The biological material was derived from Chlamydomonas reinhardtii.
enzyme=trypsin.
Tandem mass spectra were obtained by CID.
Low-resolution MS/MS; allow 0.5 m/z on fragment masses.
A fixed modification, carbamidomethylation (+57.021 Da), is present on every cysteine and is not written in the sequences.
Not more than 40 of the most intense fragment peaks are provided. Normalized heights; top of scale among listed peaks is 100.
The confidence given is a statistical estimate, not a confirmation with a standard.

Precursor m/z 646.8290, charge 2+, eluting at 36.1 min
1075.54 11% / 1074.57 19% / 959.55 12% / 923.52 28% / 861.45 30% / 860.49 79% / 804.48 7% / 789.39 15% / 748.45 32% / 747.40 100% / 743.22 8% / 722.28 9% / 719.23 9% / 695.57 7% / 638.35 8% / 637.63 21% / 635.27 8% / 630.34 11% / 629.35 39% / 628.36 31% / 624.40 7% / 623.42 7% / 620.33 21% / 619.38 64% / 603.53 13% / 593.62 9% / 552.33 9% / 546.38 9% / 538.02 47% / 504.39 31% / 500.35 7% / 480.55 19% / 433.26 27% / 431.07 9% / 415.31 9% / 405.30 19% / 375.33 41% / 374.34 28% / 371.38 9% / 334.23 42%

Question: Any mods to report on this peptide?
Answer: Nope.

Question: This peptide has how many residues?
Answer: 11 amino acid residues.

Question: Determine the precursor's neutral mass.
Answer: 1291.643 Da; that is (m/z − 1.00728) times 2.

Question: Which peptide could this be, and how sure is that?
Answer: SMDVIKDELSR (confidence 0.99)

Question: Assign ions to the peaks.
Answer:
334.23	b3
374.34	y6^2+
375.33	y3
405.30	a4
415.31	b4-H2O
431.07	y7^2+
433.26	b4
480.55	y8^2+
504.39	y4
538.02	y9^2+
546.38	b5
603.53	y10^2+
619.38	y5
620.33	y5 isotope
747.40	y6
748.45	y6 isotope
789.39	b7
860.49	y7
861.45	y7 isotope
959.55	y8
1074.57	y9
1075.54	y9 isotope

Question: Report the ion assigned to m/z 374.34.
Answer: The peak at m/z 374.34 comes from y6^2+, that is, the last 6 residues (KDELSR), charge 2+.

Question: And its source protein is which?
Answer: Uncharacterized protein (CHLRE_07g319300v5, A0A2K3DIY0), residues 603 to 613.